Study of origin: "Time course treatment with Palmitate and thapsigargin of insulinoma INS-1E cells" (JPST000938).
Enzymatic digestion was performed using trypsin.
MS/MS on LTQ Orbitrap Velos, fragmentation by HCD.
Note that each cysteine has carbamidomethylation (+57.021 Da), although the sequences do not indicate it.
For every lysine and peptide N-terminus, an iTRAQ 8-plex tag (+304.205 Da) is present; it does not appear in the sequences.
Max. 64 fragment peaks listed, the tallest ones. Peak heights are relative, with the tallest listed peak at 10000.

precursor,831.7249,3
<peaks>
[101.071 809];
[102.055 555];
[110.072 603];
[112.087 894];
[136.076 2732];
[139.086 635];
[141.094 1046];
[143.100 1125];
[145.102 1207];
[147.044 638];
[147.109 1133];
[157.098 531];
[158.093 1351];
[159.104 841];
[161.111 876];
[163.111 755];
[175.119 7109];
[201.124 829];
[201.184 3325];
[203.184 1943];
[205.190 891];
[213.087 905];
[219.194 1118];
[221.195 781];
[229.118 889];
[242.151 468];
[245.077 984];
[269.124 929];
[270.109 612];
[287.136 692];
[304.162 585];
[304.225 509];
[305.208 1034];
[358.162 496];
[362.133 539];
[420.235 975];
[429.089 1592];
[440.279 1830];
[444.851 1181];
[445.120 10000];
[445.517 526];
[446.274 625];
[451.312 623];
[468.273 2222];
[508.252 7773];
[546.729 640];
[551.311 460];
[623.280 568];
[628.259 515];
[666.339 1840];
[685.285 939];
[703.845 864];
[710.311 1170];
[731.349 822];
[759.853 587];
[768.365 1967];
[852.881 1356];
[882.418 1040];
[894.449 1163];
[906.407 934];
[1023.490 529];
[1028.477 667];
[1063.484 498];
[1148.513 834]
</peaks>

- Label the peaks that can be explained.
  y4 (508.252), y1 (175.119), imm. Y (136.076), b1 (468.273), y13(2+) (768.365), b3-CH4SO (666.339), a1 (440.279), y1-NH3 (158.093), y6 (710.311), b5-CH4SO (894.449), y15(2+) (882.418), whole tag (305.208), y8-NH3 (906.407), imm. R-NH3 (112.087), y12(2+) (703.845), y10-NH3 (1148.513), imm. Q (101.071), y2-NH3 (287.136), y13-NH3(2+) (759.853), y2 (304.162), y5 (623.280), imm. E (102.055), b6-CH4SO (1023.490), int. LDE (358.162), b2-CH4SO (551.311)

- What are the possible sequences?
  YM(+15.99)DLDELQNQGRSDGFER 0.99